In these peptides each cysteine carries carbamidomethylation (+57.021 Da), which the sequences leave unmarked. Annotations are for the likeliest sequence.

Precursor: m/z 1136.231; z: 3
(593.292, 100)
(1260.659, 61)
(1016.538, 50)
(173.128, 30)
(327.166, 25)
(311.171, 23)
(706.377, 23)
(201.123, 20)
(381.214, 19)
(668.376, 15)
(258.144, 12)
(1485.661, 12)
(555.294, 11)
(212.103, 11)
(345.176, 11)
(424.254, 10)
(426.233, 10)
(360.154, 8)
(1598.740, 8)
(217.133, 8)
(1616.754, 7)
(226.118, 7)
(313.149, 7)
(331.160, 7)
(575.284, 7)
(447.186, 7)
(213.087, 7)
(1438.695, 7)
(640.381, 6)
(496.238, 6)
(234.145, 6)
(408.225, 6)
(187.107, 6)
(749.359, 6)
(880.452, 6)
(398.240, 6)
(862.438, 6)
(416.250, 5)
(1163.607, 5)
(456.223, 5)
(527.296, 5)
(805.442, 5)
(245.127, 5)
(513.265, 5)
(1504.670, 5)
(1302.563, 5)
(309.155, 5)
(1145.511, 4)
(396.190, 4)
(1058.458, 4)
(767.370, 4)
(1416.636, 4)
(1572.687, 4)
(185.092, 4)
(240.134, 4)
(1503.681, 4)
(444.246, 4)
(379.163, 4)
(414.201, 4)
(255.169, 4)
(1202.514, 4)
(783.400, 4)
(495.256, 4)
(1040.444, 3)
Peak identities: 234.145: y2 +SK | 381.214: y3 +F | 496.238: y4 +D | 593.292: y5 +P | 706.377: y6 +L | 805.442: y7 +V | 1016.538: y9 +PN | 1163.607: y10 +F | 1260.659: y11 +P | 1438.695: y28(2+) | 201.123: b2 +SL | 258.144: b3 +G | 345.176: b4 +S | 444.246: b5 +V | 575.284: y5-H2O | 240.134: b3-H2O | 327.166: b4-H2O | 426.233: b5-H2O | 513.265: b6-H2O | 173.128: a2 | 416.250: a5 | 185.092: int(SP) | 187.107: int(SV) | 212.103: int(PN) | 213.087: int(PD) | 217.133: int(PF-CO) | 245.127: int(PF) | 311.171: int(PNV) | 331.160: int(GSVS) | 360.154: int(PDF) | 379.163: int(SSGF) | 424.254: int(PNVL) | 447.186: int(PDFS) | 456.223: int(PFPN) | 555.294: int(PFPNV) | 668.376: int(PFPNVL)
Interpretation: SLGSVSPSSSGFSSPHSGSTISIPFPNVLPDFSK
How sure: high, 90%
Modified residues: none | Calculated mass: 3405.6729 Da | Intensity explained: 79% | Bonds covered: 14 of 33 | Observed mass: 3405.671 Da | Order not fixed by the main ion series: S1-L2, P7-I23, P26-N27, S33-K34

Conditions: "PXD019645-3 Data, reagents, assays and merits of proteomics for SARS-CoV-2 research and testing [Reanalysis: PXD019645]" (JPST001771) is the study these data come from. Recorded for this sample: material: cells. Digestion: trypsin. The mass spectrometer used for acquisition was Orbitrap Fusion Lumos.